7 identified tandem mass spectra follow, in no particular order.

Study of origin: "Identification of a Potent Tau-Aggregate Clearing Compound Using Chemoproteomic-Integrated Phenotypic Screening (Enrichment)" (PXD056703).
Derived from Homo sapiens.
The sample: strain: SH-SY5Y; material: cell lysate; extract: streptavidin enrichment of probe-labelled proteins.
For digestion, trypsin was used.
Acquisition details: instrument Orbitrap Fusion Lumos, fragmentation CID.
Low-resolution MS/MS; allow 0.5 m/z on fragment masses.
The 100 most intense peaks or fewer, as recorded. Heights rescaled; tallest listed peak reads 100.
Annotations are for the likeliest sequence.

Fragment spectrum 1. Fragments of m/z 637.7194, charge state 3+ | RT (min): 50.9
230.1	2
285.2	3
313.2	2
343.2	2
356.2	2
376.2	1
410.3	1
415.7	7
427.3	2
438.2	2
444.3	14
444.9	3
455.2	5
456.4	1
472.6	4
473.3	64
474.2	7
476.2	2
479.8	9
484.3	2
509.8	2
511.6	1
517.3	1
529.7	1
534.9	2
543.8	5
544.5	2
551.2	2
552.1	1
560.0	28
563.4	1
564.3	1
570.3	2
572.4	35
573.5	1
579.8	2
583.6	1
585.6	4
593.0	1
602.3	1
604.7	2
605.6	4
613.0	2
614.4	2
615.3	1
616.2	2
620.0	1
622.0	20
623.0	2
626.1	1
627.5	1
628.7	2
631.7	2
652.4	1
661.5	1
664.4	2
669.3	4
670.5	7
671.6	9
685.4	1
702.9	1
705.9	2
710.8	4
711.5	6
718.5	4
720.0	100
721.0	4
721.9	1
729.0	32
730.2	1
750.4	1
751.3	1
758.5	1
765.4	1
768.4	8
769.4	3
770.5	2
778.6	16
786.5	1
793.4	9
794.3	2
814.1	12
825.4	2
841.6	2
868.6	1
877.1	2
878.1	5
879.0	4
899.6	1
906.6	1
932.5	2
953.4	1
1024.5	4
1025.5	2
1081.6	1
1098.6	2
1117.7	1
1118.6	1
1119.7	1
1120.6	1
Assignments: 285.2 b3, 356.2 b4, 444.3 y4²⁺, 455.2 b5, 456.4 b5 isotope, 473.3 y2, 474.2 y2 isotope, 479.8 y5²⁺, 543.8 y6²⁺, 570.3 b6, 572.4 y7²⁺, 622.0 y8²⁺, 669.3 b7, 671.6 y9²⁺, 720.0 b13²⁺, 729.0 y10²⁺, 778.6 y11²⁺, 814.1 y12²⁺, 878.1 y13²⁺, 1024.5 b11, 1025.5 b11 isotope
First choice: VGQAVDVVGQAGK(tmt)PK(tmt)
Posterior probability: 0.99
Backbone bonds with an ion: 11 of 14
Stretches of unproven order: V1-G2, G12-K13, P14-K15

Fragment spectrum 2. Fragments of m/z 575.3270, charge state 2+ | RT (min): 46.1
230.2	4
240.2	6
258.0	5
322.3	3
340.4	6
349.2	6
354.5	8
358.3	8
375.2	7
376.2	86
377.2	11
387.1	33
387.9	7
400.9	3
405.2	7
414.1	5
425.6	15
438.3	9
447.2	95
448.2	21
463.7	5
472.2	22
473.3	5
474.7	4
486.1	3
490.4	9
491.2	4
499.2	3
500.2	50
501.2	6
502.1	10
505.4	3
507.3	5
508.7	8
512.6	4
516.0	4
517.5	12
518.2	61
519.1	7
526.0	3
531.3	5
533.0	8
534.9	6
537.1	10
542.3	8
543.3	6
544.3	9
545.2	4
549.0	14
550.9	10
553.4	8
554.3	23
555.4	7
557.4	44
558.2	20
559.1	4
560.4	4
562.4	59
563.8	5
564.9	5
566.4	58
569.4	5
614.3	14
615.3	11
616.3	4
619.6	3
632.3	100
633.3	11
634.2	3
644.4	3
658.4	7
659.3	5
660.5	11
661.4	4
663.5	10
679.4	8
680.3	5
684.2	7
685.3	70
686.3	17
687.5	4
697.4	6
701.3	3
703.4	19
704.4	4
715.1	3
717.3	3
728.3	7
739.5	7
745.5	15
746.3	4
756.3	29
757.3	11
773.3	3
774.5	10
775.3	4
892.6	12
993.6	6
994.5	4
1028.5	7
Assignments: 358.3 y1-H2O, 376.2 y1, 377.2 y1 isotope, 414.1 b4, 447.2 y2, 448.2 y2 isotope, 500.2 y3-H2O, 501.2 y3-H2O isotope, 518.2 y3, 519.1 y3 isotope, 544.3 b5-NH3, 545.2 b5-NH3 isotope, 566.4 precursor-H2O²⁺, 614.3 b6-H2O, 632.3 b6, 633.3 b6 isotope, 685.3 b7-H2O, 703.4 b7, 704.4 b7 isotope, 756.3 b8-H2O, 774.5 b8, 775.3 b8 isotope
First choice: VQDAFAAAK(tmt)
Posterior probability: 0.95
Backbone bonds with an ion: 4 of 8
Stretches of unproven order: V1-A4, F5-A6

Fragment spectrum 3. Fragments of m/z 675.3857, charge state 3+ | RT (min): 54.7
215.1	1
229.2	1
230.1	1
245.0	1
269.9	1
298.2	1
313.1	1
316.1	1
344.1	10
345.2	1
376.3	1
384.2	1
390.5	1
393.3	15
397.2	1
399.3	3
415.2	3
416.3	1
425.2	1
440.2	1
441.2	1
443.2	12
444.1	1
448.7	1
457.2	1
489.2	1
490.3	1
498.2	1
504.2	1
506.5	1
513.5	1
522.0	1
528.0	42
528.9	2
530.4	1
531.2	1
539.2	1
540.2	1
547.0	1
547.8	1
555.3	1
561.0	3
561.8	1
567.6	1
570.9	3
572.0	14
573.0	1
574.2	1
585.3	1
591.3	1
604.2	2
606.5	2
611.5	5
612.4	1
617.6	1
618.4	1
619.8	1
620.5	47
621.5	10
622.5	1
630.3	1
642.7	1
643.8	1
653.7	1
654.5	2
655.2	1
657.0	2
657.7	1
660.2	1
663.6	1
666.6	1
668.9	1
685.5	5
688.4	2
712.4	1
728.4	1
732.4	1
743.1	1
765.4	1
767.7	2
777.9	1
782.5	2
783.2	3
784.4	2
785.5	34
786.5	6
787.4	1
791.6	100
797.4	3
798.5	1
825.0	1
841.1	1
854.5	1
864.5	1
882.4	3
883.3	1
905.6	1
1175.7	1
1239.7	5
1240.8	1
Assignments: 344.1 b3, 393.3 y5²⁺, 443.2 b4, 444.1 b4 isotope, 528.0 y11³⁺, 561.0 y12³⁺, 572.0 y6²⁺, 611.5 b10-H2O²⁺, 620.5 b10²⁺, 685.5 y9²⁺, 782.5 y11-H2O²⁺, 785.5 y5, 786.5 y5 isotope, 791.6 y11²⁺, 882.4 b9, 883.3 b9 isotope, 1239.7 b10, 1240.8 b10 isotope
First choice: VDEVPDGAVK(tmt)PPTNK(tmt)
Posterior probability: 0.99
Backbone bonds with an ion: 5 of 14
Stretches of unproven order: V1-E3, P5-D6, G7-V9, P11-K15

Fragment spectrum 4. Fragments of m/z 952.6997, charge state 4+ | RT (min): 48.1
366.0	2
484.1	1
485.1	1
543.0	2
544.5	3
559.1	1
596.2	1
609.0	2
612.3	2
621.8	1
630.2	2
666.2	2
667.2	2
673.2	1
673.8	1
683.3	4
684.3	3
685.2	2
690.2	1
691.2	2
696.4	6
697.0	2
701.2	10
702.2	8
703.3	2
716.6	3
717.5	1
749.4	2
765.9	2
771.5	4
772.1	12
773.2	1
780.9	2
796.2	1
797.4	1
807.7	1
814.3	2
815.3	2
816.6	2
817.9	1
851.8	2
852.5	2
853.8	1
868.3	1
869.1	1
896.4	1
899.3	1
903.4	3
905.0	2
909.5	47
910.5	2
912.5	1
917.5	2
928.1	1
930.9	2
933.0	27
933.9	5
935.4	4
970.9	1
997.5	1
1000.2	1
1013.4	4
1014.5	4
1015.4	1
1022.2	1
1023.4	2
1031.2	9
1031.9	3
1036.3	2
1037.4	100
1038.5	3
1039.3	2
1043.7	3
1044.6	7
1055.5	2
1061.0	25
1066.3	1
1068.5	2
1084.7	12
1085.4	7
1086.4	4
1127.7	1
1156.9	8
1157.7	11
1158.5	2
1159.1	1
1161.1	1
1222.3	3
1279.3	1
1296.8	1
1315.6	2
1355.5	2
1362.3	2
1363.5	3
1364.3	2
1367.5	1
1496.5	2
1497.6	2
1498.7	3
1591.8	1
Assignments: 366.0 y4²⁺, 544.5 y7²⁺, 609.0 y8²⁺, 630.2 b6, 683.3 b7-H2O, 701.2 b7, 716.6 y10²⁺, 1013.4 b10, 1043.7 y17²⁺, 1084.7 b11, 1156.9 y19²⁺
First choice: AQETEAAPSQAPADEPEPESAAAQSQENQDTRPK(tmt)
Posterior probability: 0.99
Backbone bonds with an ion: 10 of 33
Stretches of unproven order: A1-A6, P8-Q10, P12-E15, P16-E17, P18-Q24, S25-Q26, N28-D30, T31-K34

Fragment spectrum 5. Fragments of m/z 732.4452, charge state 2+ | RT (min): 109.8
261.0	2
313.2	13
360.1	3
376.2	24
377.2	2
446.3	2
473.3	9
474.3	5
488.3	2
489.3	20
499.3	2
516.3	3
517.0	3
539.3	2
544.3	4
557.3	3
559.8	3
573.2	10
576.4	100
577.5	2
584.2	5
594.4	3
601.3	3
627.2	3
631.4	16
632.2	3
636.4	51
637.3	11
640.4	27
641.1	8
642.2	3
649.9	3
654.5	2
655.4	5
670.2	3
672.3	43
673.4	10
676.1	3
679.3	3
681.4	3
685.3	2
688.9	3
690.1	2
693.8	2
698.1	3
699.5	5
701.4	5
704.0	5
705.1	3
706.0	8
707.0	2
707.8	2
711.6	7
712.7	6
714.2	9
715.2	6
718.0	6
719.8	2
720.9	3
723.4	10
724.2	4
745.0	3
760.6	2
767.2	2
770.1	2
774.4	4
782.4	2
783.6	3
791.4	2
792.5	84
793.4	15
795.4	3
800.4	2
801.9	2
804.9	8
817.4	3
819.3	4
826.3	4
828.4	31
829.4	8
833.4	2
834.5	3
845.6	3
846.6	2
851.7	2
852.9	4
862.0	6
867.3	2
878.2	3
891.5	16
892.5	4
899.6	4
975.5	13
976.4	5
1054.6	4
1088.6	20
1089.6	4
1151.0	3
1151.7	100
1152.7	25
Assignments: 313.2 b3, 376.2 y1, 377.2 y1 isotope, 489.3 y2, 573.2 b5, 576.4 y8²⁺, 636.4 y3, 637.3 y3 isotope, 640.4 y9²⁺, 655.4 b6-NH3, 672.3 b6, 673.4 b6 isotope, 723.4 precursor-H2O²⁺, 792.5 y5, 793.4 y5 isotope, 828.4 b8, 829.4 b8 isotope, 891.5 y6, 892.5 y6 isotope, 975.5 b9, 976.4 b9 isotope, 1054.6 y7, 1088.6 b10, 1089.6 b10 isotope, 1151.7 y8, 1152.7 y8 isotope
First choice: LAQPYVGVFLK(tmt)
Posterior probability: 0.99
Backbone bonds with an ion: 8 of 10
Stretches of unproven order: L1-A2, G7-V8

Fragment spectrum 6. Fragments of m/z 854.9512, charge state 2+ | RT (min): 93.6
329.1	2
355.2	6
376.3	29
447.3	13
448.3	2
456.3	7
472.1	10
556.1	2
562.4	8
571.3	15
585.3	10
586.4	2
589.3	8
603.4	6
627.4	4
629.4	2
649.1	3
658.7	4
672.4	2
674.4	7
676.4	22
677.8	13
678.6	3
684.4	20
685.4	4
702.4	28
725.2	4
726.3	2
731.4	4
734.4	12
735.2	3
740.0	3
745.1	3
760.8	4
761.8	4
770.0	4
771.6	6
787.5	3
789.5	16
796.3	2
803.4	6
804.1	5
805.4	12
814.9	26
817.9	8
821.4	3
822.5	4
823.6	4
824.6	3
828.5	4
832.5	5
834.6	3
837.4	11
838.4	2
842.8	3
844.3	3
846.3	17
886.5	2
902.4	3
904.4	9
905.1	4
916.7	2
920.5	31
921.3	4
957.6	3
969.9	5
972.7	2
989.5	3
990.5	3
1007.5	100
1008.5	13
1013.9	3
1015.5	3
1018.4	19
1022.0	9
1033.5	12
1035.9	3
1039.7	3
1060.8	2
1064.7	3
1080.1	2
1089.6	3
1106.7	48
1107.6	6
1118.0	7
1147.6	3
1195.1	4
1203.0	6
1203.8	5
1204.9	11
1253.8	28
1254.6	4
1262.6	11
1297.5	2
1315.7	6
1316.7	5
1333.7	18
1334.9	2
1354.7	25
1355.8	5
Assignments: 355.2 b4, 376.3 y1, 447.3 y2, 448.3 y2 isotope, 456.3 b5, 562.4 y3, 585.3 b6-H2O, 586.4 b6-H2O isotope, 603.4 b6, 676.4 y4, 684.4 b7-H2O, 685.4 b7-H2O isotope, 702.4 b7, 734.4 y11²⁺, 787.5 y5-H2O, 789.5 b8, 805.4 y5, 846.3 precursor-H2O²⁺, 886.5 b9-H2O, 904.4 b9, 920.5 y6, 921.3 y6 isotope, 989.5 y7-H2O, 1007.5 y7, 1008.5 y7 isotope, 1015.5 b10-H2O, 1033.5 b10, 1089.6 y8-NH3, 1106.7 y8, 1107.6 y8 isotope, 1147.6 b11, 1253.8 y9, 1254.6 y9 isotope, 1262.6 b12, 1315.7 b13-H2O, 1333.7 b13, 1334.9 b13 isotope, 1354.7 y10, 1355.8 y10 isotope
First choice: GLAITFVSDENDAK(tmt)
Posterior probability: 0.99
Backbone bonds with an ion: 11 of 13
Stretches of unproven order: G1-A3

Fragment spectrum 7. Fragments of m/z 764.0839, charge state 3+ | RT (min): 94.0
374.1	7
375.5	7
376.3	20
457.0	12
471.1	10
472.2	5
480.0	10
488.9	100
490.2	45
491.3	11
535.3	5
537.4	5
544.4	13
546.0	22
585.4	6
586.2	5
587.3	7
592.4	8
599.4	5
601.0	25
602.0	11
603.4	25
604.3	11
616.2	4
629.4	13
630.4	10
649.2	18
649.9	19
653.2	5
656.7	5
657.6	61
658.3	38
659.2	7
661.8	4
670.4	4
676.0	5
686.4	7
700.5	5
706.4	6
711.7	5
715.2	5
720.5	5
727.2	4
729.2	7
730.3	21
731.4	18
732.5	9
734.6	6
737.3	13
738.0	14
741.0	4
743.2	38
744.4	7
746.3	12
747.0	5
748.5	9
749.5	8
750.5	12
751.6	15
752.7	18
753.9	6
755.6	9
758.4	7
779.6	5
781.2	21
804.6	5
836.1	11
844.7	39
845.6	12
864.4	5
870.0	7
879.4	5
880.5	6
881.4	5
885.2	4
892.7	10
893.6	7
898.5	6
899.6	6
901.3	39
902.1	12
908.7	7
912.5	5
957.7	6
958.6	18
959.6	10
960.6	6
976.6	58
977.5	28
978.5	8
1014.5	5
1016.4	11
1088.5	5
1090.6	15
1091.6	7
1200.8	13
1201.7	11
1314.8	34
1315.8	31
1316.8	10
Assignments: 376.3 y1, 480.0 b6²⁺, 488.9 y6²⁺, 490.2 y2, 491.3 y2 isotope, 544.4 b7²⁺, 546.0 y7²⁺, 585.4 y3-H2O, 601.0 b8²⁺, 603.4 y3, 604.3 y3 isotope, 706.4 b10²⁺, 750.5 y4, 781.2 y11²⁺, 844.7 b12²⁺, 879.4 y5, 901.3 b13²⁺, 958.6 b6 or y6-H2O, 976.6 y6, 977.5 y6 isotope, 1016.4 y13²⁺, 1090.6 y7, 1091.6 y7 isotope, 1200.8 b8, 1201.7 b8 isotope, 1314.8 b9, 1315.8 b9 isotope
First choice: MQLK(tmt)PMEINPEM(ox)LNK(tmt)
Posterior probability: 0.99
Backbone bonds with an ion: 11 of 14
Stretches of unproven order: M1-Q2, L3-K4, P5-M6